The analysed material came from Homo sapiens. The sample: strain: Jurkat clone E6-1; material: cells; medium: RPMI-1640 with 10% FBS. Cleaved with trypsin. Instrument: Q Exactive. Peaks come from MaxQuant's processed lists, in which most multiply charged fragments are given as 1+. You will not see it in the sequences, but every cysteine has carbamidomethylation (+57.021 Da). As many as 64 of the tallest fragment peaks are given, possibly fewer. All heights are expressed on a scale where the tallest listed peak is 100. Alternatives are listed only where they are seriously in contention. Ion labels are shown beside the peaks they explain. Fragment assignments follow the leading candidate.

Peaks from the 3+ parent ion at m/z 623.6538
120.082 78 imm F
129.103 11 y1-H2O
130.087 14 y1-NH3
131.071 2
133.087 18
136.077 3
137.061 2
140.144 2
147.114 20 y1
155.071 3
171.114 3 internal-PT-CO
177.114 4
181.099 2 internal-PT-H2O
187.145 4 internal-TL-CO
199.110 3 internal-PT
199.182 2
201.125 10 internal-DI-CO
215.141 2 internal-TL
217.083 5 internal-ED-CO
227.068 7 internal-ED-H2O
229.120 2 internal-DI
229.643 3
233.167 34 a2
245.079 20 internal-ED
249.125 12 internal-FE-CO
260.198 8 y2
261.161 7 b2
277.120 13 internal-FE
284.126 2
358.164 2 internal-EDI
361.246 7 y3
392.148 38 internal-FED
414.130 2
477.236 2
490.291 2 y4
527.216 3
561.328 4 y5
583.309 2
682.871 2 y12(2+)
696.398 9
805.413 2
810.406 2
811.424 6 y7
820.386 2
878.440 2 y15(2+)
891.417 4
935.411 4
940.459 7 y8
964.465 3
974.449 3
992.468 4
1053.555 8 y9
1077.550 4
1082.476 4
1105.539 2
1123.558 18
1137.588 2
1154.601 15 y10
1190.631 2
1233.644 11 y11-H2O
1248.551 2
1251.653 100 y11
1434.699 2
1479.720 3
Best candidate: IFEDIPTLEDLAETLK with a sodium ion in place of a proton (+21.982 Da); the site is not settled [highly likely]
Taxon: Homo sapiens